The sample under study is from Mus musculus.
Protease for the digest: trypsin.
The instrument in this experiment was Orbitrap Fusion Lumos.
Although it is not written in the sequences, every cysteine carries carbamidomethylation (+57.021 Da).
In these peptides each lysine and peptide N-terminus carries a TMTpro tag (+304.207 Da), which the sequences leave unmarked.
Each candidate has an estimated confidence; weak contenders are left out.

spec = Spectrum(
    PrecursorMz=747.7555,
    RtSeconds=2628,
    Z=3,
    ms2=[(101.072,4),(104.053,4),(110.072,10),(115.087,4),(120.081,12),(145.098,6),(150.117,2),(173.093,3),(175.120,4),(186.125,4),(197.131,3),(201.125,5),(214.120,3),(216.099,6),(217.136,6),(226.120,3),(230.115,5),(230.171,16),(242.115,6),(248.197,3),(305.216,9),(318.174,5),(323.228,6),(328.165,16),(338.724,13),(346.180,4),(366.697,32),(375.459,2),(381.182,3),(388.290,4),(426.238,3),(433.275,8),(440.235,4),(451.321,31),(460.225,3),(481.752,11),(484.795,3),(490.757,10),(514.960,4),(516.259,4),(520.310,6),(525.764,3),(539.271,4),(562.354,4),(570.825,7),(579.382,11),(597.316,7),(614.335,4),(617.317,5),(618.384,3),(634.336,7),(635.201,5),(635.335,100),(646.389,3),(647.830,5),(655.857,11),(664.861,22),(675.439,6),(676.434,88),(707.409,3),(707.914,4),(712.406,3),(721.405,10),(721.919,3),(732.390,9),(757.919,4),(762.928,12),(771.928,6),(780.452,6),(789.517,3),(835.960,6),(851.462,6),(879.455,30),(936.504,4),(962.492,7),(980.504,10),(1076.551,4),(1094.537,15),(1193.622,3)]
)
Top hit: QSDPFTNVTASLPQK, confident
Formula: C87[13C]14H163N21[15N]4O31
Matched intensity: 59%
Bonds covered: 12 of 14
Taxon: Mus musculus
Order not shown by the fragments: T9-S11
Marked peaks: Imm-Q at 101.072 | Imm-F at 120.081 | internal TA-CO at 145.098 | internal TA at 173.093 | internal NV-CO at 186.125 | internal VT at 201.125 | internal NV at 214.120 | internal TN at 216.099 | internal PQ at 226.120 | cleaved tag at 305.216 | internal PFT-H2O at 328.165 | y3++ at 338.724 | internal PFT at 346.180 | internal SLPQ at 426.238 | b1 at 433.275 | y1 at 451.321 | b2 at 520.310 | y2-NH3 at 562.354 | y2 at 579.382 | b3-H2O at 617.317 | b3 at 635.335 | y3 at 676.434 | b4 at 732.390 | y4 at 789.517 | a5 at 851.462 | b5 at 879.455 | b6-H2O at 962.492 | b6 at 980.504 | b7-H2O at 1076.551 | b7 at 1094.537 | b8 at 1193.622